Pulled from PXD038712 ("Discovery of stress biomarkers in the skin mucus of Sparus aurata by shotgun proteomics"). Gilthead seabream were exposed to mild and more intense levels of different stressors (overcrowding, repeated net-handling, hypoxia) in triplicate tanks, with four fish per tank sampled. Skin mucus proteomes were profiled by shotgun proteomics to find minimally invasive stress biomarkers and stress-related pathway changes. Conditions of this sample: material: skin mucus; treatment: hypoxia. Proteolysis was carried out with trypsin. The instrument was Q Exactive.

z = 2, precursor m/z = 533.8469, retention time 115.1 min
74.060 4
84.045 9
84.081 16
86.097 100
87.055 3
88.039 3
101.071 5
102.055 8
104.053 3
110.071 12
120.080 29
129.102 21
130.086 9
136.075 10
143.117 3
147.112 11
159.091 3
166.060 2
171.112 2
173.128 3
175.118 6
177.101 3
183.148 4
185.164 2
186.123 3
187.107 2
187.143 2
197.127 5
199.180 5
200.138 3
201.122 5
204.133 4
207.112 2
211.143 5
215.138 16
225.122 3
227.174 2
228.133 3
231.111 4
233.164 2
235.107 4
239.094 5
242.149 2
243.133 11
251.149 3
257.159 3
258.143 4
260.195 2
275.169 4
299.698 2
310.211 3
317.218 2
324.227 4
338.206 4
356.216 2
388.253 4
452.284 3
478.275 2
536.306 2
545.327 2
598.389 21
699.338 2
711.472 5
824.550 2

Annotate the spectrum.
y1 (147.112), y2 (275.169), y3 (388.253), y5 (598.389), y5²⁺ (299.698), y6 (711.472), y7 (824.550), b2 (243.133), b3 (356.216), y1-H2O (129.102), y1-NH3 (130.086), y2-H2O (257.159), y2-NH3 (258.143), b2-H2O (225.122), b3-H2O (338.206), a1 (102.055), a2 (215.138), internal IP-CO (183.148), internal LI-CO (199.180), internal IP (211.143), internal LI (227.174), internal IQ (242.149), internal IIP (324.227), internal PLIQ (452.284), imm. E-H2O (84.045), imm. K-NH3 (84.081), imm. L/I (86.097), imm. Q (101.071)

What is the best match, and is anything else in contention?
ELIIPLIQK - 99%

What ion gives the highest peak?
m/z 86.097 represents imm. L/I, namely the immonium ion of leucine or isoleucine.

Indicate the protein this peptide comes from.
G-patch domain and KOW motifs-containing protein (gpkow, A0A671VZY2), residues 70 to 78.

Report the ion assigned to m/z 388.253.
The peak at m/z 388.253 belongs to y3, i.e. the last 3 residues (IQK), charge 1+.